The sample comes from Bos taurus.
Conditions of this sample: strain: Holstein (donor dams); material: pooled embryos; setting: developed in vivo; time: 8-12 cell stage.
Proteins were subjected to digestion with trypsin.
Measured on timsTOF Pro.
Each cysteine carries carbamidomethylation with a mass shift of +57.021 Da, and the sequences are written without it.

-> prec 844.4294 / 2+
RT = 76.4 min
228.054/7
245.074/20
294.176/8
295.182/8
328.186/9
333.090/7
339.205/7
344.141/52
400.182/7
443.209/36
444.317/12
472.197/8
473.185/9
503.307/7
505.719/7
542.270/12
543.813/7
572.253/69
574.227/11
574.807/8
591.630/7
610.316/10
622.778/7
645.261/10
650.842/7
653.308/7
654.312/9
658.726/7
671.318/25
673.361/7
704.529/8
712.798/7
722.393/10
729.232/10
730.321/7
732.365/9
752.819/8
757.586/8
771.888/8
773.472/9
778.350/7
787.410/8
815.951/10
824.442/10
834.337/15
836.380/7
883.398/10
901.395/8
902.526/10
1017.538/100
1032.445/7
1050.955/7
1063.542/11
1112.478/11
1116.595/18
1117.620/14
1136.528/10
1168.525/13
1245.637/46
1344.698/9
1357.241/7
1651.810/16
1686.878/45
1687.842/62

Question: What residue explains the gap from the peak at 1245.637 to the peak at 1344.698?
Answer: The interval measures 99.061 and matches valine (V), residue mass 99.068.

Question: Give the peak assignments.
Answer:
y9	1017.538
b5	572.253
precursor	1687.842
b3	344.141
y11	1245.637
b4	443.209
b6	671.318
b2	245.074
y10	1116.595
y4	444.317
y8	902.526
y13²⁺	722.393
internal EVV	328.186
y12	1344.698
internal EVDE	473.185
y7	773.472
b6-H2O	653.308

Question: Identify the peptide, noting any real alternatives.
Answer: DEVVEVDEETVAILK
Assignment confidence: 99%

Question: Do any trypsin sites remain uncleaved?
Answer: The peptide contains none.